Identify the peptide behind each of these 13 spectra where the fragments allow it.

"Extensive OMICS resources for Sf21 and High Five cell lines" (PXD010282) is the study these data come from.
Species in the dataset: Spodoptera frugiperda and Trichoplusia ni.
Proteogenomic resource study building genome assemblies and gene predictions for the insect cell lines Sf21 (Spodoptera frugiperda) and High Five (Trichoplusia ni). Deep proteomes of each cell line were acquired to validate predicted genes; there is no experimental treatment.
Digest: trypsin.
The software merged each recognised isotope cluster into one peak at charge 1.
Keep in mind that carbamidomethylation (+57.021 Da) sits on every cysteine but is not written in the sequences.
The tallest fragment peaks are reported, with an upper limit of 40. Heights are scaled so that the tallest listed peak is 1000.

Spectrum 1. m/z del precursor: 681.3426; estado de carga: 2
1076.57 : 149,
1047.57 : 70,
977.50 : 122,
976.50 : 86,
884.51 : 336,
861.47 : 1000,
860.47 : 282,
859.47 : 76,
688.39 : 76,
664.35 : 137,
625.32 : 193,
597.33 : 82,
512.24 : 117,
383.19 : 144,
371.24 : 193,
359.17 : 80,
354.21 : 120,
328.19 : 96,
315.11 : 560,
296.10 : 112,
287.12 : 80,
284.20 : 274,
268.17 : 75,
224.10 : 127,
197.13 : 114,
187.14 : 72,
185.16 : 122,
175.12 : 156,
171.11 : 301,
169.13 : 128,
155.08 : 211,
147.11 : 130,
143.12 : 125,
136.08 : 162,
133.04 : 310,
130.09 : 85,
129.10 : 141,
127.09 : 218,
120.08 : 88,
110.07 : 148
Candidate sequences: {"GPCYPVADELIK": "90%"}
Modified residues: only the fixed ones
Molecular formula: C61H96N14O19S
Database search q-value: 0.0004
Peak annotations:
1076.57 : 149 n/a,
1047.57 : 70 y9,
977.50 : 122 n/a,
976.50 : 86 n/a,
884.51 : 336 y8,
861.47 : 1000 n/a,
860.47 : 282 n/a,
859.47 : 76 n/a,
688.39 : 76 y6,
664.35 : 137 n/a,
625.32 : 193 PVADEL internal,
597.33 : 82 n/a,
512.24 : 117 PVADE internal,
383.19 : 144 PVAD internal,
371.24 : 193 n/a,
359.17 : 80 n/a,
354.21 : 120 n/a,
328.19 : 96 n/a,
315.11 : 560 b3,
296.10 : 112 n/a,
287.12 : 80 a3,
284.20 : 274 n/a,
268.17 : 75 PVA internal,
224.10 : 127 n/a,
197.13 : 114 n/a,
187.14 : 72 n/a,
185.16 : 122 n/a,
175.12 : 156 n/a,
171.11 : 301 n/a,
169.13 : 128 n/a,
155.08 : 211 b2,
147.11 : 130 y1,
143.12 : 125 n/a,
136.08 : 162 immonium Y,
133.04 : 310 immonium C(cam),
130.09 : 85 y1-NH3,
129.10 : 141 y1-H2O,
127.09 : 218 a2,
120.08 : 88 n/a,
110.07 : 148 n/a

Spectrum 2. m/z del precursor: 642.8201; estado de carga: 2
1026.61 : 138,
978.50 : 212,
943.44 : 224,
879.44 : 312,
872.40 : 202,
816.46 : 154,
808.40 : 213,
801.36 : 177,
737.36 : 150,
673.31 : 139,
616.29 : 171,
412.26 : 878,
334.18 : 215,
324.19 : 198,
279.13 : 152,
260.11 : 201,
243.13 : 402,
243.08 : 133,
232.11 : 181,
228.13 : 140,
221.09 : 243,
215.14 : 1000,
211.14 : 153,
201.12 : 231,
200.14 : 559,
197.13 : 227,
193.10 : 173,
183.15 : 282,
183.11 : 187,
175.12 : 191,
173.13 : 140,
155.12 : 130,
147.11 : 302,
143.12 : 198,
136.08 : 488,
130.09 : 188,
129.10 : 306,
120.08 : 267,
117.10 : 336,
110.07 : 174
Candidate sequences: {"EIVAACM(+15.99)SFLK": "99%"}
Modified residues: oxidation on M7
Molecular formula: C56H93N13O17S2
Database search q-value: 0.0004
Peak annotations:
1026.61 : 138 n/a,
978.50 : 212 y9-CH4SO,
943.44 : 224 y8,
879.44 : 312 y8-CH4SO,
872.40 : 202 y7,
816.46 : 154 n/a,
808.40 : 213 y7-CH4SO,
801.36 : 177 y6,
737.36 : 150 y6-CH4SO,
673.31 : 139 n/a,
616.29 : 171 n/a,
412.26 : 878 n/a,
334.18 : 215 n/a,
324.19 : 198 b3-H2O,
279.13 : 152 n/a,
260.11 : 201 n/a,
243.13 : 402 b2,
243.08 : 133 n/a,
232.11 : 181 n/a,
228.13 : 140 n/a,
221.09 : 243 n/a,
215.14 : 1000 a2,
211.14 : 153 n/a,
201.12 : 231 n/a,
200.14 : 559 n/a,
197.13 : 227 n/a,
193.10 : 173 n/a,
183.15 : 282 n/a,
183.11 : 187 n/a,
175.12 : 191 n/a,
173.13 : 140 n/a,
155.12 : 130 n/a,
147.11 : 302 y1,
143.12 : 198 n/a,
136.08 : 488 n/a,
130.09 : 188 y1-NH3,
129.10 : 306 y1-H2O,
120.08 : 267 immonium F,
117.10 : 336 n/a,
110.07 : 174 n/a

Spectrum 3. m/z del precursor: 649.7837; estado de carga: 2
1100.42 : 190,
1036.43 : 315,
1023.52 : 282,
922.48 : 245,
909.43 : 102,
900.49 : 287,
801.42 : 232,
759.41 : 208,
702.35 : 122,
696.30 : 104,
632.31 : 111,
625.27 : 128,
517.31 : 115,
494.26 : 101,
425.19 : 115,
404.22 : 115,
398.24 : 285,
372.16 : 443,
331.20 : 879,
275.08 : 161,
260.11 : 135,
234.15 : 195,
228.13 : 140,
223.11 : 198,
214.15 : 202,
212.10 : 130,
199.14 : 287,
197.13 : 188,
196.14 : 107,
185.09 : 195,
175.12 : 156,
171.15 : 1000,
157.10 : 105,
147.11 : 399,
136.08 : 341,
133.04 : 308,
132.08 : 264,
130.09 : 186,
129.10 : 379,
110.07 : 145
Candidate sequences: {"VVDSSDAAEMM(+15.99)K": "45%", "VVDSSDAAEM(+15.99)MK": "45%"}
Source protein: Uncharacterized protein LOC118269236 isoform X1 (LOC118269236, A0A9R0E8B2)
Species: Spodoptera frugiperda
Peak annotations for the first candidate:
1100.42 : 190 y10,
1036.43 : 315 y10-CH4SO,
1023.52 : 282 n/a,
922.48 : 245 n/a,
909.43 : 102 n/a,
900.49 : 287 n/a,
801.42 : 232 n/a,
759.41 : 208 n/a,
702.35 : 122 n/a,
696.30 : 104 y6,
632.31 : 111 y6-CH4SO,
625.27 : 128 y5,
517.31 : 115 n/a,
494.26 : 101 n/a,
425.19 : 115 y3,
404.22 : 115 n/a,
398.24 : 285 n/a,
372.16 : 443 n/a,
331.20 : 879 n/a,
275.08 : 161 n/a,
260.11 : 135 n/a,
234.15 : 195 n/a,
228.13 : 140 n/a,
223.11 : 198 n/a,
214.15 : 202 n/a,
212.10 : 130 n/a,
199.14 : 287 b2,
197.13 : 188 n/a,
196.14 : 107 n/a,
185.09 : 195 n/a,
175.12 : 156 n/a,
171.15 : 1000 a2,
157.10 : 105 n/a,
147.11 : 399 y1,
136.08 : 341 n/a,
133.04 : 308 n/a,
132.08 : 264 n/a,
130.09 : 186 y1-NH3,
129.10 : 379 y1-H2O,
110.07 : 145 n/a

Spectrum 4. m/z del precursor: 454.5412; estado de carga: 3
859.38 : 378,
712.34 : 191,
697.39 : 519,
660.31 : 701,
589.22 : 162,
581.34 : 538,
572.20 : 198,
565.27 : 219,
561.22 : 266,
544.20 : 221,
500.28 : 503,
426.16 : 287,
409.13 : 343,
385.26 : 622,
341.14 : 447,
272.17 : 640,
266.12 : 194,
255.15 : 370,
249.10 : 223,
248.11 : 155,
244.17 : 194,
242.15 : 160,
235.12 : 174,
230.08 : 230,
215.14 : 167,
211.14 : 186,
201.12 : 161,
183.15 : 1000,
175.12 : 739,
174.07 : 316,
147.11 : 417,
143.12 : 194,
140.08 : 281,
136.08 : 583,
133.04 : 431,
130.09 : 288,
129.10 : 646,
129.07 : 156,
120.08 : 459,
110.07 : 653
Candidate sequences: {"QHCYLCDLPR": "99%"}
Modified residues: only the fixed ones
Molecular formula: C57H88N18O17S2
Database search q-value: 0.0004
Peak annotations:
859.38 : 378 n/a,
712.34 : 191 n/a,
697.39 : 519 n/a,
660.31 : 701 y5,
589.22 : 162 b4,
581.34 : 538 n/a,
572.20 : 198 b4-NH3,
565.27 : 219 n/a,
561.22 : 266 a4,
544.20 : 221 n/a,
500.28 : 503 y4,
426.16 : 287 b3,
409.13 : 343 b3-NH3,
385.26 : 622 y3,
341.14 : 447 n/a,
272.17 : 640 y2,
266.12 : 194 b2,
255.15 : 370 y2-NH3,
249.10 : 223 b2-NH3,
248.11 : 155 b2-H2O,
244.17 : 194 n/a,
242.15 : 160 n/a,
235.12 : 174 n/a,
230.08 : 230 n/a,
215.14 : 167 n/a,
211.14 : 186 LP internal,
201.12 : 161 n/a,
183.15 : 1000 LP-CO internal,
175.12 : 739 y1,
174.07 : 316 n/a,
147.11 : 417 n/a,
143.12 : 194 n/a,
140.08 : 281 n/a,
136.08 : 583 immonium Y,
133.04 : 431 immonium C(cam),
130.09 : 288 n/a,
129.10 : 646 n/a,
129.07 : 156 n/a,
120.08 : 459 n/a,
110.07 : 653 immonium H

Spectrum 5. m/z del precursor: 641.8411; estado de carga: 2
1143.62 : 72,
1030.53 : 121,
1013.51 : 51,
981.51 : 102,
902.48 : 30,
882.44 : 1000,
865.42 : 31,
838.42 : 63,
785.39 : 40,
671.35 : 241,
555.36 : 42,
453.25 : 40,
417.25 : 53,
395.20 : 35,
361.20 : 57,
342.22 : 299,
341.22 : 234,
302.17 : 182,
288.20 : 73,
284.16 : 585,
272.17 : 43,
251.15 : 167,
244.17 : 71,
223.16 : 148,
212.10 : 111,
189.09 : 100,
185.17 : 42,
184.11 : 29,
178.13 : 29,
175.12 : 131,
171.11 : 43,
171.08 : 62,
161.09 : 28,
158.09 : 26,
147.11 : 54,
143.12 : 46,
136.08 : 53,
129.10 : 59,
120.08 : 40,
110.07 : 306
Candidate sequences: {"STIVPNPNSTPR": "99%"}
Modified residues: none
Molecular formula: C54H91N17O19
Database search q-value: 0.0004
Peak annotations:
1143.62 : 72 n/a,
1030.53 : 121 n/a,
1013.51 : 51 n/a,
981.51 : 102 y9,
902.48 : 30 n/a,
882.44 : 1000 y8,
865.42 : 31 y8-NH3,
838.42 : 63 n/a,
785.39 : 40 y7,
671.35 : 241 y6,
555.36 : 42 n/a,
453.25 : 40 n/a,
417.25 : 53 n/a,
395.20 : 35 n/a,
361.20 : 57 n/a,
342.22 : 299 n/a,
341.22 : 234 n/a,
302.17 : 182 b3,
288.20 : 73 n/a,
284.16 : 585 b3-H2O,
272.17 : 43 y2,
251.15 : 167 n/a,
244.17 : 71 n/a,
223.16 : 148 n/a,
212.10 : 111 PN internal,
189.09 : 100 b2,
185.17 : 42 n/a,
184.11 : 29 PN-CO internal,
178.13 : 29 n/a,
175.12 : 131 y1,
171.11 : 43 n/a,
171.08 : 62 b2-H2O,
161.09 : 28 a2,
158.09 : 26 y1-NH3,
147.11 : 54 n/a,
143.12 : 46 n/a,
136.08 : 53 n/a,
129.10 : 59 n/a,
120.08 : 40 n/a,
110.07 : 306 n/a

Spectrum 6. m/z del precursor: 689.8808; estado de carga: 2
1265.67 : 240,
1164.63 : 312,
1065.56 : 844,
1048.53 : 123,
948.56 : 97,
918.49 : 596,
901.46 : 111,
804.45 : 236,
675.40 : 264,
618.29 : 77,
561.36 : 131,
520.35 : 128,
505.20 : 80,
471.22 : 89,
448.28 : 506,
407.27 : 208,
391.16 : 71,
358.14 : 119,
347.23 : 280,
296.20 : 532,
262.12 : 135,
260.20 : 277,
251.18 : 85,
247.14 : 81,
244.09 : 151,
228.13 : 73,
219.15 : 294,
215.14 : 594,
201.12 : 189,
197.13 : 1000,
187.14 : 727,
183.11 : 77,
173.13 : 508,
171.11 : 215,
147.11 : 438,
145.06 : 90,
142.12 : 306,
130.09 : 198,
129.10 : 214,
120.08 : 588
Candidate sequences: {"ITVFNENITSLK": "99%"}
Modified residues: none
Molecular formula: C62H103N15O20
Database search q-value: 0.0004
Source protein: Leucine-rich repeat-containing protein 47 (LOC118274684, A0A9R0DCM1)
Species: Spodoptera frugiperda
Peak annotations:
1265.67 : 240 y11,
1164.63 : 312 y10,
1065.56 : 844 y9,
1048.53 : 123 y9-NH3,
948.56 : 97 n/a,
918.49 : 596 y8,
901.46 : 111 y8-NH3,
804.45 : 236 y7,
675.40 : 264 y6,
618.29 : 77 n/a,
561.36 : 131 y5,
520.35 : 128 n/a,
505.20 : 80 FNEN internal,
471.22 : 89 NENI internal,
448.28 : 506 y4,
407.27 : 208 n/a,
391.16 : 71 FNE internal,
358.14 : 119 NEN internal,
347.23 : 280 y3,
296.20 : 532 b3-H2O,
262.12 : 135 FN internal,
260.20 : 277 y2,
251.18 : 85 n/a,
247.14 : 81 VF internal,
244.09 : 151 NE internal,
228.13 : 73 NI internal,
219.15 : 294 VF-CO internal,
215.14 : 594 b2,
201.12 : 189 TV internal,
197.13 : 1000 b2-H2O,
187.14 : 727 a2,
183.11 : 77 TV-H2O internal,
173.13 : 508 TV-CO internal,
171.11 : 215 n/a,
147.11 : 438 y1,
145.06 : 90 n/a,
142.12 : 306 n/a,
130.09 : 198 y1-NH3,
129.10 : 214 y1-H2O,
120.08 : 588 immonium F

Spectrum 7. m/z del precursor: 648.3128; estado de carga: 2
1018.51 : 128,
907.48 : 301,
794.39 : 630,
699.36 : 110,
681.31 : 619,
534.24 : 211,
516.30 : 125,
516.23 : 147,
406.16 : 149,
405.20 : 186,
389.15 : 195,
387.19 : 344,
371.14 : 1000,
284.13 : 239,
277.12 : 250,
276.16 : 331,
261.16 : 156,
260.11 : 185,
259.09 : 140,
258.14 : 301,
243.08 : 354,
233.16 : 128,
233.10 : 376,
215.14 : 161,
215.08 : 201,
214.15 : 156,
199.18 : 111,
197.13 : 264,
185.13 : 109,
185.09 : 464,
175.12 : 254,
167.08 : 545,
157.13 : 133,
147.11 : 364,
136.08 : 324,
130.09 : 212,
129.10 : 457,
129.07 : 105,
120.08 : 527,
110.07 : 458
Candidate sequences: {"EMQILFEEEK": "99%"}
Modified residues: none
Molecular formula: C57H90N12O20S
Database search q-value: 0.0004
Peak annotations:
1018.51 : 128 y8-NH3,
907.48 : 301 y7,
794.39 : 630 y6,
699.36 : 110 n/a,
681.31 : 619 y5,
534.24 : 211 y4,
516.30 : 125 n/a,
516.23 : 147 y4-H2O,
406.16 : 149 FEE internal,
405.20 : 186 y3,
389.15 : 195 b3,
387.19 : 344 y3-H2O,
371.14 : 1000 b3-H2O,
284.13 : 239 n/a,
277.12 : 250 FE internal,
276.16 : 331 y2,
261.16 : 156 LF internal,
260.11 : 185 MQ internal,
259.09 : 140 EE internal,
258.14 : 301 y2-H2O,
243.08 : 354 b2-H2O,
233.16 : 128 LF-CO internal,
233.10 : 376 a2,
215.14 : 161 n/a,
215.08 : 201 n/a,
214.15 : 156 n/a,
199.18 : 111 n/a,
197.13 : 264 n/a,
185.13 : 109 n/a,
185.09 : 464 n/a,
175.12 : 254 n/a,
167.08 : 545 n/a,
157.13 : 133 n/a,
147.11 : 364 y1,
136.08 : 324 n/a,
130.09 : 212 y1-NH3,
129.10 : 457 y1-H2O,
129.07 : 105 n/a,
120.08 : 527 immonium F,
110.07 : 458 n/a

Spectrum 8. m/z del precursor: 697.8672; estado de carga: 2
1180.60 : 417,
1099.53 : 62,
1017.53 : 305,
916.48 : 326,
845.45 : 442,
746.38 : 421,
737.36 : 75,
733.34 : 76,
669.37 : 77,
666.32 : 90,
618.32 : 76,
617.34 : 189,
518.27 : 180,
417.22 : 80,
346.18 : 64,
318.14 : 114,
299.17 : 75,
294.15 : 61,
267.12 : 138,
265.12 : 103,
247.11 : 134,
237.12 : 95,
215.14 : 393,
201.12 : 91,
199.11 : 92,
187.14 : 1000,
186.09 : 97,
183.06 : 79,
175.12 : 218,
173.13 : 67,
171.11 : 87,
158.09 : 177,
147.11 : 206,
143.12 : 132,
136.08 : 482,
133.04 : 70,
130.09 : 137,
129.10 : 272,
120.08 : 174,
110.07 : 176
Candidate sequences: {"TIYTAVEVTAGNR": "99%"}
Modified residues: none
Molecular formula: C60H99N17O21
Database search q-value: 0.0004
Peak annotations:
1180.60 : 417 y11,
1099.53 : 62 n/a,
1017.53 : 305 y10,
916.48 : 326 y9,
845.45 : 442 y8,
746.38 : 421 y7,
737.36 : 75 n/a,
733.34 : 76 n/a,
669.37 : 77 n/a,
666.32 : 90 n/a,
618.32 : 76 n/a,
617.34 : 189 y6,
518.27 : 180 y5,
417.22 : 80 y4,
346.18 : 64 y3,
318.14 : 114 n/a,
299.17 : 75 n/a,
294.15 : 61 n/a,
267.12 : 138 n/a,
265.12 : 103 YT internal,
247.11 : 134 YT-H2O internal,
237.12 : 95 YT-CO internal,
215.14 : 393 b2,
201.12 : 91 VT internal,
199.11 : 92 n/a,
187.14 : 1000 a2,
186.09 : 97 n/a,
183.06 : 79 n/a,
175.12 : 218 y1,
173.13 : 67 VT-CO internal,
171.11 : 87 AV internal,
158.09 : 177 y1-NH3,
147.11 : 206 n/a,
143.12 : 132 AV-CO internal,
136.08 : 482 immonium Y,
133.04 : 70 n/a,
130.09 : 137 n/a,
129.10 : 272 n/a,
120.08 : 174 n/a,
110.07 : 176 n/a

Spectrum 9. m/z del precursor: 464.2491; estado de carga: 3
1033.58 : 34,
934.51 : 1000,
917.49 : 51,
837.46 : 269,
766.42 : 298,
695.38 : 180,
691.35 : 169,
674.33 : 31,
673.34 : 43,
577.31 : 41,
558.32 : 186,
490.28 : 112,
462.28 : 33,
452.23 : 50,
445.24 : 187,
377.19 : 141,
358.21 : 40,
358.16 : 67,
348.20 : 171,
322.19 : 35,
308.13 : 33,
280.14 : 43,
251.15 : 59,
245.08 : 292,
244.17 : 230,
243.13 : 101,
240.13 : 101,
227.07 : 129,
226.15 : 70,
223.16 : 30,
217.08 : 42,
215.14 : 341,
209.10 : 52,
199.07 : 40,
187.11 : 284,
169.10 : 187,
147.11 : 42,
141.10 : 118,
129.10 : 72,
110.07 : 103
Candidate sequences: {"IEDVPAAHISNPK": "99%"}
Modified residues: none
Molecular formula: C61H99N17O20
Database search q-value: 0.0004
Peak annotations:
1033.58 : 34 y10,
934.51 : 1000 y9,
917.49 : 51 y9-NH3,
837.46 : 269 y8,
766.42 : 298 y7,
695.38 : 180 y6,
691.35 : 169 n/a,
674.33 : 31 n/a,
673.34 : 43 n/a,
577.31 : 41 PAAHIS internal,
558.32 : 186 y5,
490.28 : 112 PAAHI internal,
462.28 : 33 n/a,
452.23 : 50 HISN internal,
445.24 : 187 y4,
377.19 : 141 PAAH internal,
358.21 : 40 y3,
358.16 : 67 b3,
348.20 : 171 y6^2,
322.19 : 35 AHI internal,
308.13 : 33 n/a,
280.14 : 43 AAH internal,
251.15 : 59 HI internal,
245.08 : 292 ED internal,
244.17 : 230 y2,
243.13 : 101 b2,
240.13 : 101 PAA internal,
227.07 : 129 ED-H2O internal,
226.15 : 70 y2-H2O,
223.16 : 30 HI-CO internal,
217.08 : 42 ED-CO internal,
215.14 : 341 a2,
209.10 : 52 AH internal,
199.07 : 40 n/a,
187.11 : 284 n/a,
169.10 : 187 PA internal,
147.11 : 42 y1,
141.10 : 118 PA-CO internal,
129.10 : 72 y1-H2O,
110.07 : 103 immonium H

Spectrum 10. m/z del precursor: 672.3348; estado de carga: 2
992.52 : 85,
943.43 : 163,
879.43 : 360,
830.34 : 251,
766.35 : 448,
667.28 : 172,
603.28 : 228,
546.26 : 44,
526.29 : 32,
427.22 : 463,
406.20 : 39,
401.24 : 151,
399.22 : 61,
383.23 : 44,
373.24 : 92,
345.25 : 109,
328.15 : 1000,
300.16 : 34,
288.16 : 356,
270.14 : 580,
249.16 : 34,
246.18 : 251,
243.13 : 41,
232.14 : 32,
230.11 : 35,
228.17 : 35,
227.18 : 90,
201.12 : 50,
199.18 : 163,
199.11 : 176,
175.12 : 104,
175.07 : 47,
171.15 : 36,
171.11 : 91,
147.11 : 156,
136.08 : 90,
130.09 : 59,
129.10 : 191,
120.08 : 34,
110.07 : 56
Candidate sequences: {"SSLIIYGGM(+15.99)SGSR": "99%"}
Modified residues: oxidation on M9
Molecular formula: C56H94N16O20S
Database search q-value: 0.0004
Peak annotations:
992.52 : 85 y10-CH4SO,
943.43 : 163 y9,
879.43 : 360 y9-CH4SO,
830.34 : 251 y8,
766.35 : 448 y8-CH4SO,
667.28 : 172 y7,
603.28 : 228 y7-CH4SO,
546.26 : 44 y6-CH4SO,
526.29 : 32 n/a,
427.22 : 463 n/a,
406.20 : 39 y4,
401.24 : 151 b4,
399.22 : 61 n/a,
383.23 : 44 b4-H2O,
373.24 : 92 a4,
345.25 : 109 n/a,
328.15 : 1000 n/a,
300.16 : 34 n/a,
288.16 : 356 b3,
270.14 : 580 b3-H2O,
249.16 : 34 n/a,
246.18 : 251 n/a,
243.13 : 41 n/a,
232.14 : 32 n/a,
230.11 : 35 n/a,
228.17 : 35 n/a,
227.18 : 90 n/a,
201.12 : 50 n/a,
199.18 : 163 n/a,
199.11 : 176 n/a,
175.12 : 104 y1,
175.07 : 47 b2,
171.15 : 36 n/a,
171.11 : 91 n/a,
147.11 : 156 n/a,
136.08 : 90 immonium Y,
130.09 : 59 n/a,
129.10 : 191 n/a,
120.08 : 34 n/a,
110.07 : 56 n/a

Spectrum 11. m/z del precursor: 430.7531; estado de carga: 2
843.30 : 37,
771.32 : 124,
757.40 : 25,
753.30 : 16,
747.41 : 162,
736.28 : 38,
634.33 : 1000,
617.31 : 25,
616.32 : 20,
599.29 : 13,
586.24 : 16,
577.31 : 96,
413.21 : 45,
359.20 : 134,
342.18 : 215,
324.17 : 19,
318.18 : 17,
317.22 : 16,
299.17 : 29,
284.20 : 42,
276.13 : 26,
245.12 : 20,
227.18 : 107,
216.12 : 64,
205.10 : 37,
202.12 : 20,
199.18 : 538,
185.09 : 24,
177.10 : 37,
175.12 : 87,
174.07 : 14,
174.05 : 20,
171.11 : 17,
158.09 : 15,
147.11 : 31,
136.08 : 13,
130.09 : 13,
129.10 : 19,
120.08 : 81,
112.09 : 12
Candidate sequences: {"LLGFAPSR": "95%"}
Modified residues: none
Molecular formula: C40H65N11O10
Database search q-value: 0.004
Peak annotations:
843.30 : 37 n/a,
771.32 : 124 n/a,
757.40 : 25 n/a,
753.30 : 16 n/a,
747.41 : 162 y7,
736.28 : 38 n/a,
634.33 : 1000 y6,
617.31 : 25 y6-NH3,
616.32 : 20 y6-H2O,
599.29 : 13 n/a,
586.24 : 16 n/a,
577.31 : 96 y5,
413.21 : 45 y4-NH3,
359.20 : 134 y3,
342.18 : 215 y3-NH3,
324.17 : 19 n/a,
318.18 : 17 LGF internal,
317.22 : 16 n/a,
299.17 : 29 n/a,
284.20 : 42 b3,
276.13 : 26 GFA internal,
245.12 : 20 y2-NH3,
227.18 : 107 b2,
216.12 : 64 n/a,
205.10 : 37 GF internal,
202.12 : 20 n/a,
199.18 : 538 a2,
185.09 : 24 PS internal,
177.10 : 37 GF-CO internal,
175.12 : 87 y1,
174.07 : 14 n/a,
174.05 : 20 n/a,
171.11 : 17 LG internal,
158.09 : 15 y1-NH3,
147.11 : 31 n/a,
136.08 : 13 n/a,
130.09 : 13 n/a,
129.10 : 19 n/a,
120.08 : 81 immonium F,
112.09 : 12 immonium R-NH3

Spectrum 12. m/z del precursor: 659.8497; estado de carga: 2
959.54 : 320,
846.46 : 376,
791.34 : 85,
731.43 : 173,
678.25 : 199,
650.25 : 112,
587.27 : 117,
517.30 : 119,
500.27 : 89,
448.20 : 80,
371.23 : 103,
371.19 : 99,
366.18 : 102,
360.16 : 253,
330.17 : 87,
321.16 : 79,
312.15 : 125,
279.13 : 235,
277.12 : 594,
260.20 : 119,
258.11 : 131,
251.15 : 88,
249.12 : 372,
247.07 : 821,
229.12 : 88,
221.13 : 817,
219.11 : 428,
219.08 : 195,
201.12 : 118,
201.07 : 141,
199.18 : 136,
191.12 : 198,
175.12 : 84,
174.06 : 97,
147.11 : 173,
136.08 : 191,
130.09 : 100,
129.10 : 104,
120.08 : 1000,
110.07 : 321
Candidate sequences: {"MDILDTLQEIK": "99%"}
Modified residues: none
Molecular formula: C57H99N13O20S
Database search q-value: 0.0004
Source protein: Adenylosuccinate synthetase (LOC118275336, A0A2H1W6Y8)
Species: Spodoptera frugiperda
Peak annotations:
959.54 : 320 y8,
846.46 : 376 y7,
791.34 : 85 n/a,
731.43 : 173 y6,
678.25 : 199 n/a,
650.25 : 112 n/a,
587.27 : 117 n/a,
517.30 : 119 y4,
500.27 : 89 y4-NH3,
448.20 : 80 n/a,
371.23 : 103 y3-H2O,
371.19 : 99 LQE internal,
366.18 : 102 n/a,
360.16 : 253 b3,
330.17 : 87 LDT internal,
321.16 : 79 n/a,
312.15 : 125 LDT-H2O internal,
279.13 : 235 n/a,
277.12 : 594 n/a,
260.20 : 119 y2,
258.11 : 131 n/a,
251.15 : 88 n/a,
249.12 : 372 n/a,
247.07 : 821 b2,
229.12 : 88 n/a,
221.13 : 817 n/a,
219.11 : 428 n/a,
219.08 : 195 a2,
201.12 : 118 n/a,
201.07 : 141 n/a,
199.18 : 136 n/a,
191.12 : 198 n/a,
175.12 : 84 n/a,
174.06 : 97 n/a,
147.11 : 173 y1,
136.08 : 191 n/a,
130.09 : 100 y1-NH3,
129.10 : 104 y1-H2O,
120.08 : 1000 n/a,
110.07 : 321 n/a

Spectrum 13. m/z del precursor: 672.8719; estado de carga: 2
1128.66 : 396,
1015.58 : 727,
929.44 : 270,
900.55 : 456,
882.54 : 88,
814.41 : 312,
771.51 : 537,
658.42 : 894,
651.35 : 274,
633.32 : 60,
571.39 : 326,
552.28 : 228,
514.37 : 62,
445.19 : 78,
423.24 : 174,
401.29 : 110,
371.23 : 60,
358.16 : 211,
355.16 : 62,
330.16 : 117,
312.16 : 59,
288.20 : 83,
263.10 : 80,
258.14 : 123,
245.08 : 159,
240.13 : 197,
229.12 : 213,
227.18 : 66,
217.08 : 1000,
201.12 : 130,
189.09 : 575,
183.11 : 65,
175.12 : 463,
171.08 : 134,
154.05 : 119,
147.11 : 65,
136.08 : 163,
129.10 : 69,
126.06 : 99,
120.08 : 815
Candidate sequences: {"SELDELSGLLIR": "99%"}
Modified residues: none
Molecular formula: C58H101N15O21
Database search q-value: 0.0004
Source protein: Golgin subfamily A member 2-like (LOC118273377, A0A2H1W370)
Species: Spodoptera frugiperda
Peak annotations:
1128.66 : 396 y10,
1015.58 : 727 y9,
929.44 : 270 n/a,
900.55 : 456 y8,
882.54 : 88 y8-H2O,
814.41 : 312 n/a,
771.51 : 537 y7,
658.42 : 894 y6,
651.35 : 274 n/a,
633.32 : 60 n/a,
571.39 : 326 y5,
552.28 : 228 n/a,
514.37 : 62 y4,
445.19 : 78 b4,
423.24 : 174 n/a,
401.29 : 110 y3,
371.23 : 60 LSGL internal,
358.16 : 211 ELD internal,
355.16 : 62 n/a,
330.16 : 117 b3,
312.16 : 59 b3-H2O,
288.20 : 83 y2,
263.10 : 80 n/a,
258.14 : 123 n/a,
245.08 : 159 DE internal,
240.13 : 197 n/a,
229.12 : 213 LD internal,
227.18 : 66 LL internal,
217.08 : 1000 b2,
201.12 : 130 LS internal,
189.09 : 575 a2,
183.11 : 65 LS-H2O internal,
175.12 : 463 y1,
171.08 : 134 n/a,
154.05 : 119 n/a,
147.11 : 65 n/a,
136.08 : 163 n/a,
129.10 : 69 n/a,
126.06 : 99 n/a,
120.08 : 815 n/a